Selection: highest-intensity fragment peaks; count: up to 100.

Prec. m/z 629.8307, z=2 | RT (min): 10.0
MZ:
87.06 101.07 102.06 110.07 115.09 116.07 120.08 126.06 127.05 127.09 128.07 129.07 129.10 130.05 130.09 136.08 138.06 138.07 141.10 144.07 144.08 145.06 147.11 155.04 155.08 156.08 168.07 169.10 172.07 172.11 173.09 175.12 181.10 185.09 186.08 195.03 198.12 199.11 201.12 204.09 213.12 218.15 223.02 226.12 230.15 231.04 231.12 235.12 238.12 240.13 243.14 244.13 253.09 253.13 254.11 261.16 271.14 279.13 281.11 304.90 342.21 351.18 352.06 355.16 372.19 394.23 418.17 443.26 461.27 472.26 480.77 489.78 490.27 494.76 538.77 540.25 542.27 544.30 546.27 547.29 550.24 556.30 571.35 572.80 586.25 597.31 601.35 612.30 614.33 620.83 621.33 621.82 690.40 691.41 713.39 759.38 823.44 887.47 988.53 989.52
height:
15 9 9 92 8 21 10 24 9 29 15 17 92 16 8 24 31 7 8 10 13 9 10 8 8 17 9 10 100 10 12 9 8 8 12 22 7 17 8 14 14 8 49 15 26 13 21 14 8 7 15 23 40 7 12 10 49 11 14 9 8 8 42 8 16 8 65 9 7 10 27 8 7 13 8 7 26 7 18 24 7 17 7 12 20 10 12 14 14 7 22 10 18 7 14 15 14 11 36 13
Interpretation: NGVTKNVKHDF (high)
Mods: none
Theoretical neutral mass: 1257.6466 Da
Precursor error: +0.2 ppm
Bond coverage: 10 of 10
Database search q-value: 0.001
Species: Hermetia illucens
Order not shown by the fragments: none
Explained peaks: 87.06 is a1, 110.07 is immonium H, 120.08 is immonium F, 144.08 is a2, 155.04 is b2-NH3, 172.07 is b2, 243.14 is a3, 253.13 is b3-H2O, 254.11 is b3-NH3, 271.14 is b3, 281.11 is y2, 342.21 is internal-KNV, 355.16 is b4-NH3, 372.19 is b4, 418.17 is y3, 443.26 is internal-VTKN, 480.77 is b9-H2O^2, 489.78 is b9^2, 494.76 is y8^2, 538.77 is b10-NH3^2, 544.30 is y9^2, 546.27 is y4, 547.29 is b10^2, 572.80 is y10^2, 597.31 is b6-NH3, 614.33 is b6, 620.83 is precursor-H2O^2, 621.33 is precursor-NH3^2, 713.39 is b7, 759.38 is y6, 887.47 is y7, 988.53 is y8

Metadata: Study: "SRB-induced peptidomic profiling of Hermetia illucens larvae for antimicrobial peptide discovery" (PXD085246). Organism: Hermetia illucens. Sample details: material: whole larvae; time: fifth-instar larvae, 24 h after challenge; treatment: untreated control; extract: 8 M urea lysate, ultrafiltration filtrate (peptides). The workflow contained no protease digestion step. How were the spectra acquired? On Q Exactive HF-X, using HCD.